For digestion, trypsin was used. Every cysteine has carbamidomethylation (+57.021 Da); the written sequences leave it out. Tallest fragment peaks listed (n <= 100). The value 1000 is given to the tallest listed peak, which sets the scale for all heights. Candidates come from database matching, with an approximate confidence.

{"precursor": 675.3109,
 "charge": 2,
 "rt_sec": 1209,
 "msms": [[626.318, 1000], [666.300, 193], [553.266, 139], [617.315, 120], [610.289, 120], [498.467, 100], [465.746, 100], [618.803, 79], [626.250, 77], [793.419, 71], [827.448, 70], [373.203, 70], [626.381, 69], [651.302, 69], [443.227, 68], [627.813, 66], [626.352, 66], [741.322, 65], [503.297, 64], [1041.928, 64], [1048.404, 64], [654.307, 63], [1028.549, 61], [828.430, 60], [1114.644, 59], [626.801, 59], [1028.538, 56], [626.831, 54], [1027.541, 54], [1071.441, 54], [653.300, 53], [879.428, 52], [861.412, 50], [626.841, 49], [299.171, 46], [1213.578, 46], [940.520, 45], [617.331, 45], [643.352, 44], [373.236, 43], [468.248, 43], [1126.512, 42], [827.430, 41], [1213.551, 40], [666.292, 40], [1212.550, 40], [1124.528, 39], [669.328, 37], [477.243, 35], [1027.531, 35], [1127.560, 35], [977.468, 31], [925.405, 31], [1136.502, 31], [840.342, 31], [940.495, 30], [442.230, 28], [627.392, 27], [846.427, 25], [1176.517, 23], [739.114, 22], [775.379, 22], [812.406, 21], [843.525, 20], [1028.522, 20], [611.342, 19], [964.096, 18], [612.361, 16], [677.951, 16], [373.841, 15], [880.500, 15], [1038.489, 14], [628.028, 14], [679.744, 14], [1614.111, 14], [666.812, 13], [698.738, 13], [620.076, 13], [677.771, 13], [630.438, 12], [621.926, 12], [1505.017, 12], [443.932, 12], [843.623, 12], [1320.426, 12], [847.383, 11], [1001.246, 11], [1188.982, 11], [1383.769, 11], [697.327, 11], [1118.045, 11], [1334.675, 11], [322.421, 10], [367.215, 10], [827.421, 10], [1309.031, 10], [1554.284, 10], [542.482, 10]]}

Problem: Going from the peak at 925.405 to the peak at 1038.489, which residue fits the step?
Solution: Gap 113.084: leucine or isoleucine (L/I), residue mass 113.084.

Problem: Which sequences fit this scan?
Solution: HSSLGQSLS[+79.9663]PEK (prob. 98%)

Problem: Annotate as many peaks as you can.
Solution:
m/z 925.405: y8
m/z 1038.489: y9
m/z 1212.550: y11
m/z 610.289: b6
m/z 697.327: b7
m/z 442.230: y4-H3PO4
m/z 827.430: y8-H3PO4
m/z 940.520: y9-H3PO4
m/z 1027.541: y10-H3PO4
m/z 879.428: b9-H3PO4
m/z 553.266: b11-H3PO4^2+
m/z 669.328: a7
m/z 626.318: parent-H3PO4^2+
m/z 666.300: parent-H2O^2+
m/z 299.171: internal LGQ
m/z 1028.538: y10-H3PO4 iso1
m/z 1028.549: y10-H3PO4 iso1
m/z 1213.551: y11 iso1